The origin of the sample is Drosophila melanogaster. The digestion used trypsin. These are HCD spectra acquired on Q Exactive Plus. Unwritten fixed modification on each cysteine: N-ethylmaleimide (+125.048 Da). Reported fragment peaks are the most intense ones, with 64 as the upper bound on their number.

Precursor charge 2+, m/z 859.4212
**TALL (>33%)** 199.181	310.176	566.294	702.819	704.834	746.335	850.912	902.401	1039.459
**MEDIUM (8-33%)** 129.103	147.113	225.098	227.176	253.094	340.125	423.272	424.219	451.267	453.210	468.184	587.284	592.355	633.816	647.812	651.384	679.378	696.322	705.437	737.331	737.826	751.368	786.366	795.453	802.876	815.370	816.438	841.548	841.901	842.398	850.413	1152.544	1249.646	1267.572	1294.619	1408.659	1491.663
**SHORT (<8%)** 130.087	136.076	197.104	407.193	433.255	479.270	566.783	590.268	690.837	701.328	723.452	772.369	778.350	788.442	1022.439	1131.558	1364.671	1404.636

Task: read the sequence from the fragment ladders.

With a charge of 2+, the precursor at m/z 859.4212 amounts to 1716.828 Da as a neutral molecule.

In the y series, reading runs from the C-terminus and begins at water plus a proton (19.018):
y1 147.113: +128.095 = K
y2 310.176: +163.063 = Y
y3 424.219: +114.043 = N
y4 587.284: +163.065 = Y
y5 701.328: +114.044 = N
y6 815.370: +114.042 = N
y7 902.401: +87.031 = S
y8 1039.459: +137.058 = H
y9 1152.544: +113.085 = L/I
y10 1267.572: +115.028 = D
y11 1404.636: +137.064 = H
y12 1491.663: +87.027 = S
From the end of the y ladder to the whole peptide (MH+): 226.17 = a mass that would fit L/I + L/I

b series, N-terminal residue first, counted from a proton (1.007):
b2 227.176: +226.169 = a mass that would fit L/I + L/I
b4 451.267: +224.091 = a gap that may be H + S (this step gives no order)
b5 566.294: +115.027 = D
b6 679.378: +113.084 = L/I
b7 816.438: +137.060 = H
b? 1131.558: +315.120 = a gap that may be E + W (this step gives no order)
b? 1294.619: +163.061 = Y
b? 1408.659: +114.040 = N
Last b ion to MH+ minus water: 291.17 = a gap that may be K + Y (this step gives no order)

The steps fix <226.169>SHDLHSNNYNYK, where a mass stands for residues that they leave open. L is written for L/I.

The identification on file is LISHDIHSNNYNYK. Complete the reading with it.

LI weighs 226.168, for the gap of 226.169.
Whole peptide: calculated 1716.822 Da, measured 1716.828.

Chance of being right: 0.99
Assigned peaks: y1-H2O (129.10), y1-NH3 (130.09), Y immonium (136.08), y1 (147.11), int SH-CO (197.10), a2 (199.18), int SH (225.10), b2 (227.18), int HD (253.09), y2 (310.18), int SHD (340.13), y3-NH3 (407.19), a4 (423.27), y3 (424.22), b4-H2O (433.26), b4 (451.27), int ISHD (453.21), b5 (566.29), y4 (587.28), b11++ (647.81), a6 (651.38), b6 (679.38), b12-NH3++ (696.32), y5 (701.33), y11++ (702.82), b12++ (704.83), y12-H2O++ (737.33), y12-NH3++ (737.83), y12++ (746.34), b13++ (786.37), a7 (788.44), y13++ (802.88), y6 (815.37), b7 (816.44), parent-H2O++ (850.41), parent-NH3++ (850.91), y7 (902.40), y8-NH3 (1022.44), y8 (1039.46), b10 (1131.56), y9 (1152.54), y10 (1267.57), b11 (1294.62), y11 (1404.64), b12 (1408.66), y12 (1491.66)